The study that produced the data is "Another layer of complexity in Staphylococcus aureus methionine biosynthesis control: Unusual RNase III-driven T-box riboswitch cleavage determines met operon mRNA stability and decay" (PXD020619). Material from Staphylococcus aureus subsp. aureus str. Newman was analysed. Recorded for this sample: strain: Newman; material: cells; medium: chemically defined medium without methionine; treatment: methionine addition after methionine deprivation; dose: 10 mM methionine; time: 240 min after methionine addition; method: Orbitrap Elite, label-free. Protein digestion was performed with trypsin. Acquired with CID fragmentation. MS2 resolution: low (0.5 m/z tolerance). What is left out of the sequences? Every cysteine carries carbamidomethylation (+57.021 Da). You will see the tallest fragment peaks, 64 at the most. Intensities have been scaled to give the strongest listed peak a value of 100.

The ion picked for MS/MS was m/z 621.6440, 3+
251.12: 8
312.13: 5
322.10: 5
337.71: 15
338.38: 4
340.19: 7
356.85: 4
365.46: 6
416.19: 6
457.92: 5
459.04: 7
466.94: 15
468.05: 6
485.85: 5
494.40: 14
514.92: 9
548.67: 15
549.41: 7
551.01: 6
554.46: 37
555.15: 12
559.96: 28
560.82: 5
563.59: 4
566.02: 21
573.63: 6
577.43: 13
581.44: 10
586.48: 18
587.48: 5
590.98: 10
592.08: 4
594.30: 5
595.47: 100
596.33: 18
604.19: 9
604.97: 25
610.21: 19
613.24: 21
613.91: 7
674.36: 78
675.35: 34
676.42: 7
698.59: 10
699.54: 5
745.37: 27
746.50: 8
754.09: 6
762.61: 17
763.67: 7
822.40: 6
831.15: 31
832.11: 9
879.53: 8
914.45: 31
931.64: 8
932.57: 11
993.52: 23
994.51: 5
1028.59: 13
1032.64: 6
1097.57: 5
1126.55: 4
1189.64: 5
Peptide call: AMHKPHETWAPSLAMR
Chance of being right: 99%
Modified residues: none; Formula: C82H127N25O21S2; Calculated monoisotopic mass: 1861.9080 Da; Share of listed intensity explained: 59%; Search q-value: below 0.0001; From protein: Epimerase family protein SAV0769 (SAV0769, Q99VK8); Measured neutral mass: 1861.910 Da; Order not fixed by the main ion series: A1-M2, P5-H6, S12-R16
Assignments: 312.13 -> a3 | 322.10 -> b3-H2O | 337.71 -> y6²⁺ | 340.19 -> b3 | 416.19 -> b7²⁺ | 466.94 -> b8²⁺ | 554.46 -> y14³⁺ | 559.96 -> b9²⁺ | 577.43 -> y5 | 581.44 -> y10²⁺ | 586.48 -> b10-H2O²⁺ | 595.47 -> b10²⁺ | 674.36 -> y6 | 675.35 -> y6 M+1 | 698.59 -> y12²⁺ | 745.37 -> y7 | 746.50 -> y7 M+1 | 762.61 -> y13²⁺ | 831.15 -> y14²⁺ | 914.45 -> b8-H2O or y8-NH3 | 931.64 -> y8 | 932.57 -> b8 | 1032.64 -> y9 | 1189.64 -> b10